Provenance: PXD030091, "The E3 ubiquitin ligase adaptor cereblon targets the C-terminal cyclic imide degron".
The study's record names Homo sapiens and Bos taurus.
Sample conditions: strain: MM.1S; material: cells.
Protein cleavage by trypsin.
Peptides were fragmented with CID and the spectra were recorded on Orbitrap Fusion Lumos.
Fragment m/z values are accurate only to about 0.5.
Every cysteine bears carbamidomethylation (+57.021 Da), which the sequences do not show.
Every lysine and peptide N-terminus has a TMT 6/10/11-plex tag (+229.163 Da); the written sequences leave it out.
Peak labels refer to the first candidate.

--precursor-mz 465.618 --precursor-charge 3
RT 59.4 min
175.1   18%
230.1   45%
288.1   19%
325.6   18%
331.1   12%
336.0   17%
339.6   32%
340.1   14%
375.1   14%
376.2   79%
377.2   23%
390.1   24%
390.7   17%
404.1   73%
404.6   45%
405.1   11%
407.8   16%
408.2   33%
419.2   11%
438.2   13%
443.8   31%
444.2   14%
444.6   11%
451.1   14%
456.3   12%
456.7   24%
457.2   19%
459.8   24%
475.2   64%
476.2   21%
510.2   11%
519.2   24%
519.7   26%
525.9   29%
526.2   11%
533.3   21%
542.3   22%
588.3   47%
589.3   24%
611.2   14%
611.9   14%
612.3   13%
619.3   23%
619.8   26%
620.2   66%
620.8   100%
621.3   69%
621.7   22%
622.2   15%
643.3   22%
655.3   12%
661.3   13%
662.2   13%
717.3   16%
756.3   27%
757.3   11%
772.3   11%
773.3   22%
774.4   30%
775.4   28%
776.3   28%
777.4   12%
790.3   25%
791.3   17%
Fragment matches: 339.6 b4++, 376.2 y1, 377.2 y1 M+1, 404.1 b5++, 408.2 y5++, 457.2 y6++ or y2-H2O, 459.8 prec-H2O+++, 475.2 y2, 476.2 y2 M+1, 510.2 b7++, 525.9 y7++, 588.3 y3, 589.3 y3 M+1, 717.3 y4
Candidates:
* DHVPELVK (99%)
Modified residues: only the fixed ones; Formula: C58[13C]8H109N13[15N]2O17; Share of listed intensity explained: 30%; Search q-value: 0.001; Order not fixed by the main ion series: H2-V3